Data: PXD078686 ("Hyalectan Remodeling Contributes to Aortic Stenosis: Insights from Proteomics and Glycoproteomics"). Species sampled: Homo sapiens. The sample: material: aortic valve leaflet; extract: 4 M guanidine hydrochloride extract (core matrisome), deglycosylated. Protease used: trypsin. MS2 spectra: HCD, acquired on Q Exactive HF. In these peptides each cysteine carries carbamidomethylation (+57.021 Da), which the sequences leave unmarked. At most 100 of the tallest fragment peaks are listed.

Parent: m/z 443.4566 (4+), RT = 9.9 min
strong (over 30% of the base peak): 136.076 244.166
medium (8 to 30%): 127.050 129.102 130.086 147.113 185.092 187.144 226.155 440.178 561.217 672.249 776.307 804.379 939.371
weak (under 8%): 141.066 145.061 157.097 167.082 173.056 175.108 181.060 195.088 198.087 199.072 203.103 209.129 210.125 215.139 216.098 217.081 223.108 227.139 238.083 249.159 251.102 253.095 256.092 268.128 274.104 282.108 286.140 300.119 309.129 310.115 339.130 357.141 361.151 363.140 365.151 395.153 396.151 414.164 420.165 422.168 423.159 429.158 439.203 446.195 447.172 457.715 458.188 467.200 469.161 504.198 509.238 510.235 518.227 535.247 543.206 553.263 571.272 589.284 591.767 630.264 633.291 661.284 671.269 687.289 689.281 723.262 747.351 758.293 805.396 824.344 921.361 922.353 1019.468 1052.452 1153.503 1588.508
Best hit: GDTTTLYSQGGHGHDPK (99%)
Molecular formula: C74H111N23O28 | Calculated monoisotopic mass: 1769.7969 Da | Precursor mass error: +0.2 ppm | Matched intensity: 62% | Backbone bonds with an ion: 8 of 16 | Organism: Homo sapiens | Observed mass: 1769.797 Da | Order not fixed by the main ion series: G1-D2, T4-L6, S8-Q9, G11-D15
Peak identities: 244.166 (y2) | 136.076 (imm Y) | 129.102 (y1-H2O) | 226.155 (y2-H2O) | 147.113 (y1) | 130.086 (y1-NH3) | 185.092 (int TT-H2O) | 187.144 (int TL-CO) | 804.379 (y8) | 458.188 (b5-H2O) | 173.056 (b2) | 447.172 (int HGHD) | 510.235 (y10²⁺) | 357.141 (b4-H2O) | 274.104 (b3) | 571.272 (b6-H2O) | 310.115 (int GHD) | 203.103 (int TT) | 256.092 (b3-H2O) | 145.061 (a2) | 175.108 (int TT-CO) | 215.139 (int TL) | 216.098 (int SQ) | 223.108 (int YS-CO) | 591.767 (y11²⁺) | 253.095 (int HD) | 195.088 (int GH) | 251.102 (int YS) | 457.715 (y9-H2O²⁺) | 217.081 (int DT) | 1019.468 (y10) | 309.129 (int GGHG) | 199.072 (int DT-H2O) | 227.139 (y2-NH3) | 747.351 (y7) | 439.203 (p-NH3⁴⁺) | 198.087 (int SQ-H2O) | 589.284 (b6)